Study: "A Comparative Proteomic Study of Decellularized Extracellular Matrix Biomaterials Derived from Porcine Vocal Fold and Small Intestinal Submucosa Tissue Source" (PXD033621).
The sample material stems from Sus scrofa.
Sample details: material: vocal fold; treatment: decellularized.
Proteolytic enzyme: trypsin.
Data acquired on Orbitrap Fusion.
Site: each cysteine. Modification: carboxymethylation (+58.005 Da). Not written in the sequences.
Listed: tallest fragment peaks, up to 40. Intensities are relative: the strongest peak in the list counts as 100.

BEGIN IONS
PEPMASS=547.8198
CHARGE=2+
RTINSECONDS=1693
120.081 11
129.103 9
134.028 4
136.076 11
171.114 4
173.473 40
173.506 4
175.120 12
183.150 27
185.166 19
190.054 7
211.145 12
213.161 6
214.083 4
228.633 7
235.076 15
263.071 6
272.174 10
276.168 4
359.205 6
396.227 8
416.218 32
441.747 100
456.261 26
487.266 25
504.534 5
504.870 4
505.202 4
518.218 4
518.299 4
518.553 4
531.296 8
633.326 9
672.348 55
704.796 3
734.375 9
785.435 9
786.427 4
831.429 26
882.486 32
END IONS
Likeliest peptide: IVPIGQPSQR (confidence 0.99)
PTMs: none; Backbone bonds with an ion: 5 of 9; Neutral mass: 1093.625 Da
Fragment assignments: 171.114 = int(IG), 175.120 = y1, 183.150 = int(PI-CO), 185.166 = a2, 211.145 = int(PI), 213.161 = b2, 396.227 = int(PIGQ), 441.747 = y8^2, 487.266 = y4, 672.348 = y6, 785.435 = y7, 882.486 = y8